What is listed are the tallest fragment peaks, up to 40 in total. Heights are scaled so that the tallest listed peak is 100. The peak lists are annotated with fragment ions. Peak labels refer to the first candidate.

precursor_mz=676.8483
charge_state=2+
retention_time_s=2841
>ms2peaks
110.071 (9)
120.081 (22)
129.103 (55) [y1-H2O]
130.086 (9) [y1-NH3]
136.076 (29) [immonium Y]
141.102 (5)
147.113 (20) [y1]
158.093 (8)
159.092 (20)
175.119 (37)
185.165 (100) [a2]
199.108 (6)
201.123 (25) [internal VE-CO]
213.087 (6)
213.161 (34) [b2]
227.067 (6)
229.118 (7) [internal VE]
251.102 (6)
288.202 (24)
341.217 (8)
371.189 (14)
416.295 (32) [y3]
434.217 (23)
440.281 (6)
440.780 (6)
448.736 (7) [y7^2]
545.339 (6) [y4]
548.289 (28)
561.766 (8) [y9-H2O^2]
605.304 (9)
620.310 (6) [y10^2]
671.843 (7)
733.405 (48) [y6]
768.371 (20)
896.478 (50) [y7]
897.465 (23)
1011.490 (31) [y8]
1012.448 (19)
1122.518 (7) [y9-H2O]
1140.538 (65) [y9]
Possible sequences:
#1 LVEDYGMELRK	0.99
Molecular formula: C59H97N15O19S
Error: +1.1 ppm
Intensity explained: 63%
Organism: Homo sapiens

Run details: This sample is of Homo sapiens origin. Fragmentation = HCD.